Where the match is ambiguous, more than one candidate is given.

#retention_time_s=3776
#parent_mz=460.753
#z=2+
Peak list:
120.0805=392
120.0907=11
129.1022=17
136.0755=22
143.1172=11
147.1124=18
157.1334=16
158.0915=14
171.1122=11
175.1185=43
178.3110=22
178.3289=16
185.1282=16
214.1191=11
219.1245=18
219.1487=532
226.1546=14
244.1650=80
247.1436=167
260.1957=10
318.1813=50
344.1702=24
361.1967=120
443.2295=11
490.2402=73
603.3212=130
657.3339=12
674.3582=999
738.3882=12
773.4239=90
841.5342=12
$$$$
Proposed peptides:
  FVALEWR (99%)
Mods: none | Elemental formula: C45H65N11O10 | Backbone bonds with an ion: 6 of 6 | Measured neutral mass: 919.491 Da | Residues the ladder does not order: none
Annotation: 674.3582 (y5), 219.1487 (a2), 120.0805 (imm. F), 247.1436 (b2), 603.3212 (y4), 361.1967 (y2), 773.4239 (y6), 490.2402 (y3), 318.1813 (b3), 175.1185 (y1), 344.1702 (y2-NH3), 157.1334 (internal AL-CO), 185.1282 (internal AL), 158.0915 (y1-NH3), 657.3339 (y5-NH3), 171.1122 (internal VA), 143.1172 (internal VA-CO)

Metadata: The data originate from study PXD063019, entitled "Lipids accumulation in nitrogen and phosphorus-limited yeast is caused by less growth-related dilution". Species in the dataset: Yarrowia lipolytica and Rhodotorula toruloides. The sample: strain: IFO0880; material: cells; method: label-free data-dependent acquisition, Orbitrap Fusion Lumos. Protease for the digest: trypsin. Fragmentation was carried out by HCD.